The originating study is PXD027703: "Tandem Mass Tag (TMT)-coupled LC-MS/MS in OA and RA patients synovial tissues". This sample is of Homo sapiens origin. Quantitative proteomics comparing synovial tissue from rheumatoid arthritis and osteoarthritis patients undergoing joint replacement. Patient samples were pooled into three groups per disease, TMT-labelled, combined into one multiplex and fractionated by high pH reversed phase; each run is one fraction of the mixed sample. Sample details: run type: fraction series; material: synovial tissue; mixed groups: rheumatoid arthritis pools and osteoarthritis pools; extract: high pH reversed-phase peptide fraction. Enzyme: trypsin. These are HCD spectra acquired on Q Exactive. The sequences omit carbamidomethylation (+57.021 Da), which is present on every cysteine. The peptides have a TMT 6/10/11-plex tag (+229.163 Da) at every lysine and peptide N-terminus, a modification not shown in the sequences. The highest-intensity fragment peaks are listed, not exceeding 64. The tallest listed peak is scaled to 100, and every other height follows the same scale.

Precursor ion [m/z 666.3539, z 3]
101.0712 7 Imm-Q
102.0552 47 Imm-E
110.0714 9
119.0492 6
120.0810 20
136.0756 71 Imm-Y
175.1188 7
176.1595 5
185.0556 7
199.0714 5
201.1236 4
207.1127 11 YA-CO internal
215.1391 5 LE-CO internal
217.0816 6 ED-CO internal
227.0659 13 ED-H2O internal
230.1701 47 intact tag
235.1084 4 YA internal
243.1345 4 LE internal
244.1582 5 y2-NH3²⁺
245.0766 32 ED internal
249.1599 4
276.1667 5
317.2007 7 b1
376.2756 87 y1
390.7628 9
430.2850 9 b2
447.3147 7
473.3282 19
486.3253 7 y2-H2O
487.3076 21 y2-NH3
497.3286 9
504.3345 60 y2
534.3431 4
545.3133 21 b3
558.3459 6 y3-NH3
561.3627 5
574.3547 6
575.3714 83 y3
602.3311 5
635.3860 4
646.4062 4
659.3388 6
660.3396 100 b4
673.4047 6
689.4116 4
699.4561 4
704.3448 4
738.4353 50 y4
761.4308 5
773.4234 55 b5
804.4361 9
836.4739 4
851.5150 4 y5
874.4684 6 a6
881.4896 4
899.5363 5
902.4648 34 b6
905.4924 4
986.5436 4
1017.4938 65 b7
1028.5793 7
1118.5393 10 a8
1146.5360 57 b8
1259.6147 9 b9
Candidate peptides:
* SIDDLEDELYAQK	very high, 99%
PTMs: only the fixed ones
Backbone bonds with an ion: 12 of 12
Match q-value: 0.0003
Protein match: Tropomyosin alpha-1 chain (TPM1, P09493)
Location: 252-264
Observed mass: 1996.040 Da